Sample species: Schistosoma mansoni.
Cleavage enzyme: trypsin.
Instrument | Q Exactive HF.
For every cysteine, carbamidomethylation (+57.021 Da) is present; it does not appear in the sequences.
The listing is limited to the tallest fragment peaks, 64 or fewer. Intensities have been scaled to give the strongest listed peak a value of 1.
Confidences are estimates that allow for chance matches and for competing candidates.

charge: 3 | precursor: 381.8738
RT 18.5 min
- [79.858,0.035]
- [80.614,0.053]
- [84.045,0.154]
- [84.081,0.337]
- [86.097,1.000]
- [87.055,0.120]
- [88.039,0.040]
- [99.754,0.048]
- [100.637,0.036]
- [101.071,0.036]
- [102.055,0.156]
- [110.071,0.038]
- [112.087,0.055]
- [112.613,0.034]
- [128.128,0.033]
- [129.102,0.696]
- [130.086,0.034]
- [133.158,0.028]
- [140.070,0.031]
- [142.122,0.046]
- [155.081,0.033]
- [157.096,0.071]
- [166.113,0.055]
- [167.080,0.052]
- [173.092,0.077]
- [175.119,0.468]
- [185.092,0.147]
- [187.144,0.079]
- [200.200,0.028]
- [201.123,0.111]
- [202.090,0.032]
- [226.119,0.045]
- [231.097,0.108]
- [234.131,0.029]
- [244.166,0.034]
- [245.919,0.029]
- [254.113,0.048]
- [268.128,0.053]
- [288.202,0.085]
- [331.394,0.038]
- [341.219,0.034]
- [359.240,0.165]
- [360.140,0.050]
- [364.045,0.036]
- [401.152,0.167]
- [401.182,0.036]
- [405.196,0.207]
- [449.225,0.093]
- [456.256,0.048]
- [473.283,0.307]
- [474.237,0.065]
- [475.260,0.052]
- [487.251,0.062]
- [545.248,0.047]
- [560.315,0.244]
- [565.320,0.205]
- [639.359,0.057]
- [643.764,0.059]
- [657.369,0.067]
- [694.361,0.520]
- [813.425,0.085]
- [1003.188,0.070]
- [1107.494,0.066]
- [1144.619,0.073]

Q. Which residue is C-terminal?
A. The residue is arginine (R).

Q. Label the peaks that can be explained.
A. 175.12: y1 +R; 288.20: y2 +I; 359.24: y3 +A; 473.28: y4 +N; 560.32: y5 +S; 657.37: y6 +P; 157.10: b3^2 +SKP; 487.25: b5 +SS; 456.26: y4-NH3; 639.36: y6-H2O; 813.43: y8-H2O; 84.08: K-NH3 immonium; 86.10: L/I immonium; 87.06: N immonium; 112.09: R-NH3 immonium

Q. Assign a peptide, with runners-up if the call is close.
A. SKPSSPSNAIR
Confidence in the match: 99%
Other candidates: none found

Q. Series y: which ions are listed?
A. y1, y2, y3, y4, y5 and y6.

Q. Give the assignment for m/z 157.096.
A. You are looking at b3^2 at m/z 157.096, which corresponds to the first 3 residues (SKP), charge 2+.

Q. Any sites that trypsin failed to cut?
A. None were missed.

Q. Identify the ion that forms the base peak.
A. Ion: L/I immonium. m/z: 86.097. Corresponds to the immonium ion of leucine or isoleucine.